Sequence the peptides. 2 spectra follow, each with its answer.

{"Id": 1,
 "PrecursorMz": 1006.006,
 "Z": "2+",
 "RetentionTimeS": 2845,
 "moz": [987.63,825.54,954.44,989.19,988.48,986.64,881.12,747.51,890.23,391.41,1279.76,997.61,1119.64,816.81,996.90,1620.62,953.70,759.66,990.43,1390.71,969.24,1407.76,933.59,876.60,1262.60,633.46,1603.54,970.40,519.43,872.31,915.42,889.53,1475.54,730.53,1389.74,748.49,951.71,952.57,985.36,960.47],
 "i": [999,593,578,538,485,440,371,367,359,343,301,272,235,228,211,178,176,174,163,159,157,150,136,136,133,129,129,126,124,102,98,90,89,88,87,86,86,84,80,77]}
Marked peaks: {"633.46": "y6", "747.51": "y7", "933.59": "y9", "1620.62": "y15", "391.41": "b3", "519.43": "b4", "889.53": "b16²⁺", "730.53": "y7-NH3", "915.42": "y9-H2O", "876.60": "b7-H2O", "996.90": "precursor-H2O²⁺"}
Candidate sequences:
1. VYKQFVEALDANDNGISK (0.90)

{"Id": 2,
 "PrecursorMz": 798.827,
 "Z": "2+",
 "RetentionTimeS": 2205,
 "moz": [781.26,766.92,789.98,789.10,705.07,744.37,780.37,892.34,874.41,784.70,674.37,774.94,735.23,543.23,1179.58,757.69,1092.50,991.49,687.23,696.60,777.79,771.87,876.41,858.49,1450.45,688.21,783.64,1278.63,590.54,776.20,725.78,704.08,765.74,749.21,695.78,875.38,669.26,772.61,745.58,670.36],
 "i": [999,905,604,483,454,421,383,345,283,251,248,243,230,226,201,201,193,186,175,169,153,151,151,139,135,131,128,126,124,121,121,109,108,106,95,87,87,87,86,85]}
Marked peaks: {"543.23": "y5", "892.34": "y7", "991.49": "y8", "1092.50": "y9", "1179.58": "y10", "590.54": "y10²⁺", "1278.63": "b11", "1450.45": "b13", "725.78": "b13²⁺", "874.41": "y7-H2O", "687.23": "b7-H2O", "705.07": "y12²⁺ or b7", "789.98": "precursor-H2O²⁺", "875.38": "y7-H2O M+1"}
Candidate sequences:
1. GMNDSTVW[+15.9949]M[+15.9949]SHGDK (0.95)

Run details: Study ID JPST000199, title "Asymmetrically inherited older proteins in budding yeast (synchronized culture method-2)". The analysed material came from Saccharomyces cerevisiae. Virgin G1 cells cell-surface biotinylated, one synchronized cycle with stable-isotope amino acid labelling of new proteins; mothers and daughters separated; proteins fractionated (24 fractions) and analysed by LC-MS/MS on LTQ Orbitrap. Cleavage enzyme: trypsin. Data were collected on LTQ Orbitrap. Expect fragment mass errors of up to 0.5 m/z.